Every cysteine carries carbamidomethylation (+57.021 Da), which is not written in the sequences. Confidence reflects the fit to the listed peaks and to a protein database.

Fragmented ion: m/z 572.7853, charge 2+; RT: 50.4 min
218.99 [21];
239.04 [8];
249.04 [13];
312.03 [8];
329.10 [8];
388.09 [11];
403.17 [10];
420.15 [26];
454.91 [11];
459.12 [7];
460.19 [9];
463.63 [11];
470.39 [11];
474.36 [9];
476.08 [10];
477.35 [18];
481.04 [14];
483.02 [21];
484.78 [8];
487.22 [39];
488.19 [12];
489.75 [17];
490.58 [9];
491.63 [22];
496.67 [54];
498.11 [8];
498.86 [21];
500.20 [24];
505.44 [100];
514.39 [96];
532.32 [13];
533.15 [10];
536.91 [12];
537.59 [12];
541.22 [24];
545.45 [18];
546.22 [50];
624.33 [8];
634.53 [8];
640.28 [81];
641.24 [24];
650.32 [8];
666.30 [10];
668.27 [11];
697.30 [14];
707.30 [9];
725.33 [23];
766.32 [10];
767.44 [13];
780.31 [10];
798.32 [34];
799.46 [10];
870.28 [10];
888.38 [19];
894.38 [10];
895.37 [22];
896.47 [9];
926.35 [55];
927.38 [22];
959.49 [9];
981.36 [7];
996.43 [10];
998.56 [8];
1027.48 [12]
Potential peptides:
1) KQYGYGTQTV | 99%
Chemical formula: C51H77N13O17
Theoretical neutral mass: 1143.5560 Da
From protein: Probable proteasome subunit beta type-7 (SPBC577.10, Q9USQ9)
Species: Schizosaccharomyces pombe
Observed mass: 1143.556 Da
Order taken from the database: K1-Q2
Peak labels:
- 218.99: y2
- 239.04: b2-18
- 329.10: y3-18
- 403.17: b3-17
- 420.15: b3
- 459.12: b4-18
- 460.19: b4-17
- 477.35: b4
- 505.44: y5 or b9-18(2+)
- 514.39: b9(2+)
- 640.28: b5
- 641.24: b5+i
- 650.32: y6-18
- 668.27: y6
- 697.30: b6
- 707.30: y7-18
- 725.33: y7
- 780.31: b7-18
- 798.32: b7
- 799.46: b7+i
- 888.38: y8
- 926.35: b8
- 927.38: b8+i
- 1027.48: b9

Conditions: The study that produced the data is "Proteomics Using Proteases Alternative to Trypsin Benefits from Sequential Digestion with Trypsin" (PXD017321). The sample was sourced from Schizosaccharomyces pombe OY26. Experimental condition: strain: oy26; material: whole cell lysate; extract: in-gel digest with GluC. The digestion used Glu-C. Instrument = LTQ Orbitrap Elite; fragmentation = CID. Fragment masses are of low resolution, good to about 0.5 m/z.